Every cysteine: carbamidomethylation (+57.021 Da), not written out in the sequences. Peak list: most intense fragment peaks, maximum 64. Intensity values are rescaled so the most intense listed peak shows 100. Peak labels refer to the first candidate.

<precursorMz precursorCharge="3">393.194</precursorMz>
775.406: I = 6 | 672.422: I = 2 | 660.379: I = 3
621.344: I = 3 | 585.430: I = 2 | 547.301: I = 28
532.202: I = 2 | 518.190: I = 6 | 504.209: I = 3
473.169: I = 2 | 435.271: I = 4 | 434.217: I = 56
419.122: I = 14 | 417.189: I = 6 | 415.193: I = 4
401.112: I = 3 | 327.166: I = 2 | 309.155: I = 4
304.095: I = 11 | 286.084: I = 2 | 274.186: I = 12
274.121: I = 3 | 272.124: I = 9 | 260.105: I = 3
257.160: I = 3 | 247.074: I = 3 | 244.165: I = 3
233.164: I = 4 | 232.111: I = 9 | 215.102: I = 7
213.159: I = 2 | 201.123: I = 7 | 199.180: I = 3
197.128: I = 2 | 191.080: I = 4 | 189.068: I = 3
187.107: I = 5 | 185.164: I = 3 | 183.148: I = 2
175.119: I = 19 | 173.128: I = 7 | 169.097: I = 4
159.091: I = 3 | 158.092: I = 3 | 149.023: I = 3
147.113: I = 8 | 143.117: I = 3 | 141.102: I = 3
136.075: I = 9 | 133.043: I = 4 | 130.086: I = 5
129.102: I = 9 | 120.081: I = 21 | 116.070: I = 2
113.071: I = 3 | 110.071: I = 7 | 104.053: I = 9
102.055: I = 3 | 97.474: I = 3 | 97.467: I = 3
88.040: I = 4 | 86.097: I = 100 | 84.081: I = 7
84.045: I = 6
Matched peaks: y1 = 175.119 | y2 = 274.186 | y3 = 434.217 | y4 = 547.301 | y5 = 660.379 | y6 = 775.406 | b2 = 215.102 | b3 = 272.124 | b5 = 518.190 | y1-NH3 = 158.092 | y2-NH3 = 257.160 | y3-NH3 = 417.189 | a2 = 187.107 | int(GM) = 189.068 | int(CV-CO) = 232.111 | int(MD) = 247.074 | int(CV) = 260.105 | int(LC) = 274.121 | int(DGM) = 304.095 | int(DGMD) = 419.122 | imm L/I = 86.097 | imm D = 88.040 | imm M = 104.053 | imm C(cam) = 133.043
Likeliest peptide: VDGMDILCVR (firm)
Mods: only the fixed ones; Elemental formula: C48H84N14O16S2; Theoretical neutral mass: 1176.5631 Da; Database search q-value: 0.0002; Source protein: Pyruvate dehydrogenase E1 component subunit alpha, somatic form, mitochondrial (Pdha1, P35486); Residues: 254-263; Protein's organism: Mus musculus; Order not shown by the fragments: V1-D2

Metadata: Derived from Mus musculus. The proteins underwent trypsin digestion. These are HCD spectra acquired on Q Exactive Plus.